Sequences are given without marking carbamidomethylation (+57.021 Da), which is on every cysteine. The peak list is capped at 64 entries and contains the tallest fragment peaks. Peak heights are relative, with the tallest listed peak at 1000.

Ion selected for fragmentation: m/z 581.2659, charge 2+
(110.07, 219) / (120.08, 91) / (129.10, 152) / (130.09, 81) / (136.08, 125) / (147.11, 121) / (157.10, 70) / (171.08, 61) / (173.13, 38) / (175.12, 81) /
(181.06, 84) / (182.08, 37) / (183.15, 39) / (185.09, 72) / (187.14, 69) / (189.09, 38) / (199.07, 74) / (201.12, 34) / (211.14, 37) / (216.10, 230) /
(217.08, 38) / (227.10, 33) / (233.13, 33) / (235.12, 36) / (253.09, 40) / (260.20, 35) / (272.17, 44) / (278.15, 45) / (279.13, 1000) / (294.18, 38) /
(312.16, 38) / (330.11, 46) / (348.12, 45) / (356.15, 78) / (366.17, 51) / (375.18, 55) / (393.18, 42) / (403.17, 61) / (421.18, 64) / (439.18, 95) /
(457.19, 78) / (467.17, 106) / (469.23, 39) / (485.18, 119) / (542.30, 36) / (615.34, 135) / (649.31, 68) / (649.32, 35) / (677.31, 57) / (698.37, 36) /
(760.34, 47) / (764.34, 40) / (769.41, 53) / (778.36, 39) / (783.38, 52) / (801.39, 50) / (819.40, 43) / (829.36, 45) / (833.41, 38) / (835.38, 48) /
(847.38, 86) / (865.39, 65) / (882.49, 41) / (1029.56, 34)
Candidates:
* EAM[+15.9949]HPLTSPY 0.99
Modified residues: oxidation on M3; Elemental formula: C51H76N12O17S; Calculated monoisotopic mass: 1160.5172 Da; Mass error: +0.0 ppm; Explained intensity: 41%; Cleavage: one end was not made by the enzyme
Peak labels: 182.08 is y1; 279.13 is y2; 366.17 is y3; 348.12 is b3; 485.18 is b4; 330.11 is b3-H2O; 421.18 is b4-CH4SO; 467.17 is b4-H2O; 677.31 is b6-H2O; 778.36 is b7-H2O; 819.40 is b8-CH4SO; 865.39 is b8-H2O; 457.19 is a4; 110.07 is immonium H; 136.08 is immonium Y

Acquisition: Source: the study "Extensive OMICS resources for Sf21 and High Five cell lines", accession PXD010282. Species in the dataset: Spodoptera frugiperda and Trichoplusia ni. Sample details: strain: Sf21; material: cells; extract: tryptic peptides, high pH reversed-phase prefractionated; method: MaxQuant Andromeda peak list, HCD FTMS. Proteins were proteolysed with trypsin. Fragment peaks have been charge-reduced to 1+ wherever their charge could be determined.